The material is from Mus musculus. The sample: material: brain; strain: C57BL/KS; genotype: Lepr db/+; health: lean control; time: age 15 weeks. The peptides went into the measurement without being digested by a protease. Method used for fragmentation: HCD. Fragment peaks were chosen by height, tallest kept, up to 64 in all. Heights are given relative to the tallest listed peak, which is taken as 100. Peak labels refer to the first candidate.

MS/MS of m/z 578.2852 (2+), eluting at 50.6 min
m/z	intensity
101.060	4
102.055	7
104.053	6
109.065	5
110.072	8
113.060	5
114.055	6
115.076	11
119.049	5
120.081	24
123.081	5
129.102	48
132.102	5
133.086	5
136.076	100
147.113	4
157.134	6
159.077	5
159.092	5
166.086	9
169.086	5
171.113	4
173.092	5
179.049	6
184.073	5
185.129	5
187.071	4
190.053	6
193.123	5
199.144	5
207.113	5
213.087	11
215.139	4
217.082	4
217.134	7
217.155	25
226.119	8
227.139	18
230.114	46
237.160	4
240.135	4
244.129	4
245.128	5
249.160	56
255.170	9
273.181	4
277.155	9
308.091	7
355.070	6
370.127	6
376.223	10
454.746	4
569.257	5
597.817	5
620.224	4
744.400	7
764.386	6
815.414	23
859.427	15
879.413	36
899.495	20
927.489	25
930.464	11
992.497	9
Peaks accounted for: immonium E = 102.055, immonium M = 104.053, y1-H2O = 129.102, immonium Y = 136.076, y1 = 147.113, a2 = 249.160, b2 = 277.155, y6 = 764.386, y7-CH4SO = 815.414, y7 = 879.413, y8 = 992.497
What it could be:
  YLDEDM(+15.99)LLK (very high, 98%)
Precursor mass error: +2.5 ppm
Share of listed intensity explained: 41%
Bond coverage: 4 of 8
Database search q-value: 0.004
From protein: Secretogranin-2 (Scg2, Q03517)
Location: 584-592
Taxon: Mus musculus